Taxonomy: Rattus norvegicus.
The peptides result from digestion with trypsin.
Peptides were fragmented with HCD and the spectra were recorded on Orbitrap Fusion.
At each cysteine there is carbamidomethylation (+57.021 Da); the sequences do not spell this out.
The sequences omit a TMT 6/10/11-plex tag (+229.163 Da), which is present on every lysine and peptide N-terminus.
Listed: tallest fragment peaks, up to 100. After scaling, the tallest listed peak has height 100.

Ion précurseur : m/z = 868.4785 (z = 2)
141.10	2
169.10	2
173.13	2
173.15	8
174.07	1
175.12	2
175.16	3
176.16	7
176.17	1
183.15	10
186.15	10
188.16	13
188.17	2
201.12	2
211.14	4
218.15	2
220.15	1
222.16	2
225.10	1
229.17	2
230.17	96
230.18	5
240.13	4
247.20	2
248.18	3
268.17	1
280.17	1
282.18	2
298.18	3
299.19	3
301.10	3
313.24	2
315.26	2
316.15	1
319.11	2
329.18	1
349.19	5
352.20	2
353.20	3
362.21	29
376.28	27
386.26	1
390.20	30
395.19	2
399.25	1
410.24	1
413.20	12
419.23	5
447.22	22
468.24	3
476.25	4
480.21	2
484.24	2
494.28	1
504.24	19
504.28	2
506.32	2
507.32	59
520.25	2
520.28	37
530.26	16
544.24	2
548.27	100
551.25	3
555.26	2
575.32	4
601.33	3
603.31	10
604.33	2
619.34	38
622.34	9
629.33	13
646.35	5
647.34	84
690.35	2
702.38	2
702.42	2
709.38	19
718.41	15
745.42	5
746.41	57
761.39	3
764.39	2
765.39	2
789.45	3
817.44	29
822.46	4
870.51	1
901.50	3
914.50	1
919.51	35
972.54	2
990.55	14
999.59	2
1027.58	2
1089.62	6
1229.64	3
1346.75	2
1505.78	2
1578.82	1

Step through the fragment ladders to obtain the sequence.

The precursor ion at m/z 868.4785 carries charge 2+, so its neutral mass is 1734.942 Da.

For the y series, read from the C-terminus and start from water plus a proton (19.018):
y1 376.28: +357.26 = K(+229.16)
y2 507.32: +131.04 = M
y3 622.34: +115.02 = D
y4 709.38: +87.04 = S
y5 822.46: +113.08 = L/I
y6 919.51: +97.05 = P
y7 990.55: +71.04 = A
y8 1089.62: +99.07 = V
y(n) 1346.75: +257.13 = maybe A + W, or R + T; order not shown
The whole peptide (MH+) lies 389.20 above the last y ion, matching C(+57.02) with the terminal +229.16

Starting from a proton (1.007), the b series reads from the N-terminus:
b1 390.20: +389.19 = C(+57.02) with the terminal +229.16
b2 447.22: +57.02 = G
b3 548.27: +101.05 = T
b4 647.34: +99.07 = V
b5 746.41: +99.07 = V
b6 817.44: +71.03 = A
b7 914.50: +97.06 = P
b8 1027.58: +113.08 = L/I
b10 1229.64: +202.06 = maybe A + M, or D + S; order not shown
Last b -> MH+ - H2O (whole peptide): 488.30 = maybe K(+229.16) + M; order not shown

The peptide in the match is CGTVVAPISDMK, at 1734.941 Da by calculation. These steps cannot tell L from I.

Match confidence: secure, 99%
Fragment matches:
mz,ion
141.10,int AP-CO
169.10,int AP
173.13,int TV-CO
183.15,int PI-CO
201.12,int TV
211.14,int PI
230.17,cleaved tag
268.17,int VAP
280.17,int PIS-H2O
282.18,int API
298.18,int PIS
316.15,int ISD
362.21,a1
376.28,y1
390.20,b1
413.20,int PISD
419.23,a2
447.22,b2
507.32,y2
520.28,a3
530.26,b3-H2O
544.24,int PISDM
548.27,b3
604.33,y3-H2O
619.34,a4
622.34,y3
629.33,b4-H2O
647.34,b4
709.38,y4
718.41,a5
746.41,b5
789.45,a6
817.44,b6
822.46,y5
901.50,y6-H2O
914.50,b7
919.51,y6
972.54,y7-H2O
990.55,y7
999.59,a8
1027.58,b8
1089.62,y8
1229.64,b10
1346.75,y11